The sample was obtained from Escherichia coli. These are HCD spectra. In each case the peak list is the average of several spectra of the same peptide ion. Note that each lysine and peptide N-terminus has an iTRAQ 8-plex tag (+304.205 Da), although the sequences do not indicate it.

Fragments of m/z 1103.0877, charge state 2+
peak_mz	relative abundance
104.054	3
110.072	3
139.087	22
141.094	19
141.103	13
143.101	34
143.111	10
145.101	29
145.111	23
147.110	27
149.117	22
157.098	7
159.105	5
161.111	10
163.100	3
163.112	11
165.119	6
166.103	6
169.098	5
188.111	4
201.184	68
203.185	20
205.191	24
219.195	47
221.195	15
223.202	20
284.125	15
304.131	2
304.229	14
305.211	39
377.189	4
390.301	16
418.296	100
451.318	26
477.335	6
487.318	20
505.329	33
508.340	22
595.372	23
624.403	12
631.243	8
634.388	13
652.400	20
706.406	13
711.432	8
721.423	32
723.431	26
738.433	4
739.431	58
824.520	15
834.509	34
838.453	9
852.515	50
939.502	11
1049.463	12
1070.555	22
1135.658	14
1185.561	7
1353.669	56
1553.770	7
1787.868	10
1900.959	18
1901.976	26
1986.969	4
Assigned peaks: y1 (451.318) | y2 (508.340) | y3 (595.372) | y4 (723.431) | y5 (838.453) | y6 (939.502) | y7 (1070.555) | y8 (1185.561) | y10 (1353.669) | y12 (1553.770) | y14 (1787.868) | b1 (418.296) | b2 (505.329) | b3 (652.400) | b4 (739.431) | b5 (852.515) | y4-NH3 (706.406) | b2-H2O (487.318) | b3-H2O (634.388) | b4-H2O (721.423) | b5-H2O (834.509) | a1 (390.301) | a2 (477.335) | a3 (624.403) | a4 (711.432) | a5 (824.520) | int. PA-CO (141.103) | int. PA (169.098) | int. PAD (284.125) | int. PADMTD (631.243) | immonium M (104.054) | whole tag (305.211)
Potential peptides:
- LSFSLPADMTDQSGK | high, 99%
Chemical formula: C82[13C]14H157N23[15N]2O31S
Intensity explained: 58%
Bonds covered: 13 of 14
Protein match: Inner membrane lipoprotein DcrB (dcrB, P0AEE1)
Residues: 50-64
Species: Escherichia coli